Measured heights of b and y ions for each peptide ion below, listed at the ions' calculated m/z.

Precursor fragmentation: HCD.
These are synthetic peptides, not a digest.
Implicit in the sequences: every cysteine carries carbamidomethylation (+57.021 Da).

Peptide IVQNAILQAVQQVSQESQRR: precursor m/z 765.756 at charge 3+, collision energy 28
175.119 ... 3 "y1"
213.160 ... 29 "b2"
341.218 ... 16 "b3"
445.726 ... 1 "y7(2+)"
455.261 ... 5 "b4"
526.298 ... 21 "b5"
546.311 ... 1 "y4"
559.289 ... 2 "y9(2+)"
623.318 ... 5 "y10(2+)"
639.382 ... 5 "b6"
672.853 ... 9 "y11(2+)"
708.371 ... 27 "y12(2+)"
772.400 ... 48 "y13(2+)"
828.942 ... 100 "y14(2+)"
885.484 ... 82 "y15(2+)"
921.003 ... 41 "y16(2+)"
978.024 ... 84 "y17(2+)"
989.512 ... 3 "y8"
1042.054 ... 78 "y18(2+)"
1091.588 ... 8 "y19(2+)"

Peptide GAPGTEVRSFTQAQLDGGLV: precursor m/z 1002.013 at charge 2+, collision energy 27
118.086 ... 1 "y1"
129.066 ... 1 "b2"
226.119 ... 1 "b3"
231.170 ... 3 "y2"
283.140 ... 1 "b4"
288.192 ... 1 "y3"
345.213 ... 1 "y4"
384.188 ... 1 "b5"
460.240 ... 2 "y5"
513.230 ... 1 "b6"
552.278 ... 1 "b11(2+)"
573.324 ... 5 "y6"
616.307 ... 1 "b12(2+)"
651.826 ... 11 "b13(2+)"
701.383 ... 3 "y7"
715.855 ... 4 "b14(2+)"
768.400 ... 3 "b8"
772.397 ... 5 "b15(2+)"
829.910 ... 2 "b16(2+)"
855.432 ... 2 "b9"
858.421 ... 2 "b17(2+)"
886.932 ... 6 "b18(2+)"
889.458 ... 1 "y17(2+)"
900.479 ... 1 "y9"
937.984 ... 13 "y18(2+)"
943.474 ... 3 "b19(2+)"
1001.526 ... 1 "y10"
1002.500 ... 100 "b10"
1103.548 ... 6 "b11"
1231.607 ... 6 "b12"
1302.644 ... 8 "b13"
1391.728 ... 1 "y13"
1430.702 ... 6 "b14"
1490.796 ... 1 "y14"
1543.786 ... 3 "b15"
1619.839 ... 1 "y15"
1658.813 ... 1 "b16"
1772.856 ... 1 "b18"

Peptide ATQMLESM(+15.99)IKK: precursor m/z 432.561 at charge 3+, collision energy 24
147.113 ... 74 "y1"
173.092 ... 57 "b2"
275.208 ... 20 "y2"
301.151 ... 10 "b3"
311.683 ... 13 "y5(2+)"
376.205 ... 14 "y6(2+)"
498.267 ... 100 "y8(2+)"
562.296 ... 98 "y9(2+)"
612.820 ... 75 "y10(2+)"
622.359 ... 84 "y5"
864.486 ... 21 "y7"
995.526 ... 14 "y8"

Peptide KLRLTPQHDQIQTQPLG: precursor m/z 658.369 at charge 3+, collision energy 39
189.123 ... 15 "y2"
286.176 ... 58 "y3"
398.287 ... 5 "b3"
419.269 ... 2 "b7(2+)"
487.798 ... 13 "b8(2+)"
511.371 ... 3 "b4"
545.312 ... 58 "b9(2+)"
609.341 ... 100 "b10(2+)"
612.419 ... 15 "b5"
665.883 ... 37 "b11(2+)"
729.912 ... 22 "b12(2+)"
780.436 ... 5 "b13(2+)"
837.531 ... 21 "b7"
844.466 ... 5 "b14(2+)"
974.589 ... 7 "b8"
1089.616 ... 11 "b9"
1217.675 ... 2 "b10"

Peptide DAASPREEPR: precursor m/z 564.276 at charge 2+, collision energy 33
175.119 ... 14 "y1"
187.071 ... 17 "b2"
258.108 ... 15 "b3"
272.172 ... 54 "y2"
392.209 ... 12 "y6(2+)"
471.244 ... 5 "y8(2+)"
506.762 ... 100 "y9(2+)"
727.337 ... 8 "b7"
856.380 ... 42 "b8"

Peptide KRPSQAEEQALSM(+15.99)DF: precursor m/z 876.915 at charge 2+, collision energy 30
166.086 ... 8 "y1"
281.113 ... 29 "y2"
285.203 ... 51 "b2"
428.149 ... 56 "y3"
463.738 ... 6 "b8(2+)"
515.181 ... 54 "y4"
527.767 ... 27 "b9(2+)"
563.286 ... 82 "b10(2+)"
597.347 ... 18 "b5"
619.828 ... 58 "b11(2+)"
628.265 ... 18 "y5"
663.344 ... 37 "b12(2+)"
668.384 ... 17 "b6"
699.302 ... 11 "y6"
736.862 ... 26 "b13(2+)"
794.375 ... 72 "b14(2+)"
797.426 ... 38 "b7"
827.360 ... 7 "y7"
926.469 ... 40 "b8"
956.403 ... 3 "y8"
1054.528 ... 43 "b9"
1125.565 ... 70 "b10"
1238.649 ... 100 "b11"
1325.681 ... 18 "b12"
1468.626 ... 3 "y13"

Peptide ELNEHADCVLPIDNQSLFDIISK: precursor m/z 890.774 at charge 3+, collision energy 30
147.113 ... 10 "y1"
234.145 ... 30 "y2"
347.229 ... 18 "y3"
460.313 ... 14 "y4"
485.190 ... 12 "b8(2+)"
534.724 ... 16 "b9(2+)"
575.340 ... 8 "y5"
623.278 ... 6 "b5"
694.315 ... 7 "b6"
722.408 ... 17 "y6"
745.398 ... 96 "y13(2+)"
801.940 ... 12 "y14(2+)"
809.342 ... 12 "b7"
835.492 ... 8 "y7"
922.524 ... 37 "y8"
969.373 ... 37 "b8"
1068.442 ... 80 "b9"
1164.626 ... 20 "y10"
1181.526 ... 100 "b10"
1279.653 ... 48 "y11"
1392.737 ... 9 "y12"
1489.790 ... 62 "y13"

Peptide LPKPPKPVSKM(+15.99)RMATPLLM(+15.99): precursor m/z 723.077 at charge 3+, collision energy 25
166.053 ... 100 "y1"
211.144 ... 10 "b2"
279.137 ... 46 "y2"
339.239 ... 15 "b3"
489.274 ... 29 "y4"
789.455 ... 7 "b14(2+)"
839.978 ... 46 "b15(2+)"
914.996 ... 53 "y16(2+)"
945.047 ... 81 "b17(2+)"
979.043 ... 7 "y17(2+)"
1001.589 ... 100 "b18(2+)"

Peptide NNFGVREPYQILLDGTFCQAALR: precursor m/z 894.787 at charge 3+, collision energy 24
175.119 ... 14 "y1"
229.093 ... 13 "b2"
288.203 ... 13 "y2"
359.240 ... 13 "y3"
359.687 ... 1 "y6(2+)"
376.162 ... 8 "b3"
430.277 ... 9 "y4"
433.183 ... 2 "b4"
433.221 ... 3 "y7(2+)"
457.728 ... 1 "b8(2+)"
483.745 ... 2 "y8(2+)"
512.256 ... 3 "y9(2+)"
532.251 ... 2 "b5"
539.259 ... 3 "b9(2+)"
558.336 ... 10 "y5"
569.769 ... 3 "y10(2+)"
603.289 ... 61 "b10(2+)"
626.311 ... 7 "y11(2+)"
659.831 ... 100 "b11(2+)"
682.853 ... 5 "y12(2+)"
688.353 ... 4 "b6"
716.373 ... 50 "b12(2+)"
718.366 ... 29 "y6"
739.395 ... 1 "y13(2+)"
772.915 ... 15 "b13(2+)"
803.424 ... 1 "y14(2+)"
817.395 ... 8 "b7"
830.428 ... 14 "b14(2+)"
858.939 ... 3 "b15(2+)"
865.435 ... 34 "y7"
909.463 ... 4 "b16(2+)"
914.448 ... 1 "b8"
933.483 ... 1 "y16(2+)"
966.483 ... 14 "y8"
1023.504 ... 42 "y9"
1076.054 ... 2 "y18(2+)"
1077.511 ... 6 "b9"
1125.589 ... 1 "y19(2+)"
1138.531 ... 53 "y10"
1154.099 ... 5 "y20(2+)"
1162.560 ... 3 "b20(2+)"
1198.079 ... 3 "b21(2+)"
1205.570 ... 19 "b10"
1227.634 ... 3 "y21(2+)"
1251.615 ... 34 "y11"
1254.621 ... 2 "b22(2+)"
1318.654 ... 16 "b11"
1364.699 ... 11 "y12"
1431.738 ... 8 "b12"
1477.783 ... 3 "y13"
1544.822 ... 5 "b13"
1659.849 ... 3 "b14"
1716.870 ... 1 "b15"

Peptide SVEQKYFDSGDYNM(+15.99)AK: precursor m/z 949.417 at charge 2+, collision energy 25
147.113 ... 8 "y1"
187.108 ... 10 "b2"
316.150 ... 11 "b3"
444.209 ... 42 "b4"
572.304 ... 31 "b5"
642.292 ... 52 "y5"
727.816 ... 18 "y12(2+)"
735.367 ... 64 "b6"
791.846 ... 43 "y13(2+)"
814.340 ... 18 "y7"
856.367 ... 55 "y14(2+)"
882.436 ... 30 "b7"
901.372 ... 82 "y8"
997.463 ... 66 "b8"
1016.399 ... 54 "y9"
1163.467 ... 84 "y10"
1256.543 ... 45 "b11"
1326.531 ... 100 "y11"

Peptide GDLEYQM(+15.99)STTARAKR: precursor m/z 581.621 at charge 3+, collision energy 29
173.056 ... 4 "b2"
175.119 ... 4 "y1"
265.680 ... 1 "y4(2+)"
286.140 ... 13 "b3"
301.198 ... 1 "y5(2+)"
351.722 ... 2 "y6(2+)"
374.251 ... 1 "y3"
402.246 ... 1 "y7(2+)"
415.182 ... 8 "b4"
445.762 ... 7 "y8(2+)"
519.280 ... 15 "y9(2+)"
578.246 ... 2 "b5"
583.309 ... 38 "y10(2+)"
664.841 ... 100 "y11(2+)"
706.304 ... 1 "b6"
729.362 ... 54 "y12(2+)"
785.904 ... 9 "y13(2+)"
853.340 ... 1 "b7"